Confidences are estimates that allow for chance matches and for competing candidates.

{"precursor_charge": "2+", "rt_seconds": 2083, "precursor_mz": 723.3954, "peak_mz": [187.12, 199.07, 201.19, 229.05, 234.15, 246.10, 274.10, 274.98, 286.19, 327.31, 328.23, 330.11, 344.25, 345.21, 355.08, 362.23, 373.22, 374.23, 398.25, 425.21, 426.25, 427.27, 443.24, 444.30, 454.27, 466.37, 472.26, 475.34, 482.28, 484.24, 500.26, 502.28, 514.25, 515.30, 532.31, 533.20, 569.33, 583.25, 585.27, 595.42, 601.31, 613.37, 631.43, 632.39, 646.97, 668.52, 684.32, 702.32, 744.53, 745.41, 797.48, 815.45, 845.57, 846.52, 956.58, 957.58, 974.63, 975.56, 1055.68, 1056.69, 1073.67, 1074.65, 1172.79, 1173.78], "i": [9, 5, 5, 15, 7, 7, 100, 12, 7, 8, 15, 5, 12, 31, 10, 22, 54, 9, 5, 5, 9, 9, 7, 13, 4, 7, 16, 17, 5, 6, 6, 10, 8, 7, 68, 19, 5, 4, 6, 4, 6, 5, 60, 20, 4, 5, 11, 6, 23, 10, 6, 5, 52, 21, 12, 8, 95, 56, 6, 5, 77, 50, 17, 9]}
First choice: SGEVVETIVGLQSK - 0.99
PTMs: none
Theoretical neutral mass: 1444.7773 Da
Matched intensity: 83%
Bonds covered: 10 of 13
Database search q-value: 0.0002
Peak identities:
y2	234.15
a3	246.10
b3	274.10
y3-H2O	344.25
a4 or y3-NH3	345.21
b4-H2O	355.08
y3	362.23
b4	373.22
b4 M+1	374.23
a5	444.30
b5-H2O	454.27
b5	472.26
y4	475.34
y5-H2O	514.25
y5	532.31
y5 M+1	533.20
b6-H2O	583.25
b6	601.31
y6-H2O	613.37
y6	631.43
y6 M+1	632.39
b7-H2O	684.32
b7	702.32
y7	744.53
y7 M+1	745.41
b8-H2O	797.48
b8	815.45
y8	845.57
y8 M+1	846.52
y9-H2O	956.58
y9	974.63
y9 M+1	975.56
y10-H2O	1055.68
y10	1073.67
y10 M+1	1074.65
y11	1172.79
y11 M+1	1173.78

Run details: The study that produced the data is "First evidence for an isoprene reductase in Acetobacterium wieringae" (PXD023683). The peptides result from digestion with trypsin. Instrument and fragmentation method: Orbitrap Fusion Lumos, HCD. Fragment masses are of low resolution, good to about 0.5 m/z.